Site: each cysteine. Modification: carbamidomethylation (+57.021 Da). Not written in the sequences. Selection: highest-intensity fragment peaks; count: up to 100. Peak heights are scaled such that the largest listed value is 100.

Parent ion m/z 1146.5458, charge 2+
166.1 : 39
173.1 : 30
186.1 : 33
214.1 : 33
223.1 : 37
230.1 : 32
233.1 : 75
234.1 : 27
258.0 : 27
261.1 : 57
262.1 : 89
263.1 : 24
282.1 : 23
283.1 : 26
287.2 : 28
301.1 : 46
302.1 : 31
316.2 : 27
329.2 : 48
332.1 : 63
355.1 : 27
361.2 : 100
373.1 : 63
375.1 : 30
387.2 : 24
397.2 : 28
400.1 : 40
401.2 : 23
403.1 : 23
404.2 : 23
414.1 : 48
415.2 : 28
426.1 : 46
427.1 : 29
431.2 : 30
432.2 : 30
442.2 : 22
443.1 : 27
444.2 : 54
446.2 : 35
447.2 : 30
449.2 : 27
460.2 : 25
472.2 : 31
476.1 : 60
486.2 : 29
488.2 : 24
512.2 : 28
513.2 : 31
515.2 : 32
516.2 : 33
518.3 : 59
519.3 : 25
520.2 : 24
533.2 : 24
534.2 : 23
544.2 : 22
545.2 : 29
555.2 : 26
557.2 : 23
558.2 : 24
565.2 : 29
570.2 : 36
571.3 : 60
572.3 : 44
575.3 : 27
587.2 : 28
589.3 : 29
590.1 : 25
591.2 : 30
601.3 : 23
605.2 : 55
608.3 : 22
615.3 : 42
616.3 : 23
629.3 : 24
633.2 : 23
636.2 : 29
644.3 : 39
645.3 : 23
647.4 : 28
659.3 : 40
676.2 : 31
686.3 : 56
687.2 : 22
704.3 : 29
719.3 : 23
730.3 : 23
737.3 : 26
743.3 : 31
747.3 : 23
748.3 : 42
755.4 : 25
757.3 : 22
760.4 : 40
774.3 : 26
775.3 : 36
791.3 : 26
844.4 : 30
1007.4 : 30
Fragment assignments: 166.1 is y(1), 223.1 is y(2), 608.3 is y(6), 755.4 is y(7), 261.1 is b(2), 332.1 is b(3), 403.1 is b(4), 518.3 is b(5), 633.2 is b(6), 704.3 is b(7), 775.3 is b(8), 262.1 is y(3)-H2O, 737.3 is y(7)-H2O, 615.3 is b(6)-H2O, 686.3 is b(7)-H2O, 757.3 is b(8)-H2O, 844.4 is b(9)-H2O, 1007.4 is b(10)-H2O, 233.1 is a(2), 375.1 is a(4), 747.3 is a(8), 519.3 is b(5) 13C, 687.2 is b(7)-H2O 13C
First choice: FLAADDAASYITAQVFNVDGGF
Conf.: 99%
Other candidates: none
Mods: none | Monoisotopic mass: 2291.0746 Da | Error: +1.1 ppm | Bond coverage: 11 of 21 | Protein's organism: Trichodesmium erythraeum | Measured neutral mass: 2291.077 Da

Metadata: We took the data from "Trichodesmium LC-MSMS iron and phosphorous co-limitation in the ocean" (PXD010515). The analysed material came from Trichodesmium erythraeum IMS101. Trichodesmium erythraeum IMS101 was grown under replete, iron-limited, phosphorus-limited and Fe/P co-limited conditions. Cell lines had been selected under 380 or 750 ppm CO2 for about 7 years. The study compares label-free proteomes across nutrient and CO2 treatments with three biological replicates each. Sample conditions: strain: IMS101. Enzyme used for proteolysis: trypsin. Source instrument: Orbitrap Fusion. Low-resolution MS/MS; allow 0.5 m/z on fragment masses.